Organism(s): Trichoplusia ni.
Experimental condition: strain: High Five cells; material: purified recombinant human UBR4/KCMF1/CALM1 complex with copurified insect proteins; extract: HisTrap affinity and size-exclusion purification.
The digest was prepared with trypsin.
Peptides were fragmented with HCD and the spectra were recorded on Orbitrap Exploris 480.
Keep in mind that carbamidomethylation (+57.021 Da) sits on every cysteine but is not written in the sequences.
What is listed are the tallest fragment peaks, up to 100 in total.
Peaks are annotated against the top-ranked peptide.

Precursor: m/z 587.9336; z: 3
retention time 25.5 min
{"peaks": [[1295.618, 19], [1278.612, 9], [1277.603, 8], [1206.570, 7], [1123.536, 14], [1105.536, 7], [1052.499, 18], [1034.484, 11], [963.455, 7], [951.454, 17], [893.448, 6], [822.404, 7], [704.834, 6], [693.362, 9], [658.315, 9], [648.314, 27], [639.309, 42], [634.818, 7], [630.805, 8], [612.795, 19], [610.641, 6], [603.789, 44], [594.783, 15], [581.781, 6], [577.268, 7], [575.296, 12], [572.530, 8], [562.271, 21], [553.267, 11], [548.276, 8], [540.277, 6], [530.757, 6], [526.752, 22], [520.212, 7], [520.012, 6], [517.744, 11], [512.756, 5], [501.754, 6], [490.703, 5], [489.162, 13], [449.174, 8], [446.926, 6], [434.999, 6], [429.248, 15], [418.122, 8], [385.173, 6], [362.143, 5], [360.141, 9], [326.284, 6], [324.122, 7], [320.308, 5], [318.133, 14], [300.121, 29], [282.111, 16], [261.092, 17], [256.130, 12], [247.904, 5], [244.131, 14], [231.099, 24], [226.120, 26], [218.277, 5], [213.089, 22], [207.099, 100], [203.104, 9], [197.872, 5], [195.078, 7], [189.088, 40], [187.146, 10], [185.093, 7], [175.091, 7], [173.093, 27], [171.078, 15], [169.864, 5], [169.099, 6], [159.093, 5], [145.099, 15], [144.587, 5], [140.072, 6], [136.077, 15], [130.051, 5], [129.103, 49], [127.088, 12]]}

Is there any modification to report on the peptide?
The answer is no.

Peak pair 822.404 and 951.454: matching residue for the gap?
For a gap of 129.050, the match is glutamate (E), with residue mass 129.043.

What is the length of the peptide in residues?
Peptide length = 16 residues.

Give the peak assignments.
mz,ion
207.099,y2
244.131,b2
429.248,b4
693.362,b6
822.404,b7
951.454,b8
1052.499,b9
526.752,b9^2+
1123.536,b10
562.271,b10^2+
612.795,b11^2+
1295.618,b12
648.314,b12^2+
189.088,y2-H2O
318.133,y3-H2O
449.174,y4-H2O
520.212,y5-H2O
226.120,b2-H2O
1034.484,b9-H2O
517.744,b9-H2O^2+
553.267,b10-H2O^2+
1206.570,b11-H2O
603.789,b11-H2O^2+
1277.603,b12-H2O
639.309,b12-H2O^2+
704.834,b13-H2O^2+
145.099,int(TA-CO)
173.093,int(TA)
203.104,int(TE-CO)
213.089,int(TE-H2O)
231.099,int(TE)
261.092,int(ME)
360.141,int(TEE)
362.143,int(MET)
136.077,Imm-Y
1278.612,b12-H2O isotope

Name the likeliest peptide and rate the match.
DKGKYTEETATAMETS [0.99]

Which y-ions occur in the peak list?
y2.

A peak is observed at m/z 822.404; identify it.
Peak m/z 822.404 -> b7: the first 7 residues (DKGKYTE), charge 1+.

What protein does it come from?
60S ribosomal protein L26 (LOC113505833, A0A7E5WUF4), residues 133 to 148.

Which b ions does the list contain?
b2, b4, b6, b7, b8, b9, b10, b11 and b12.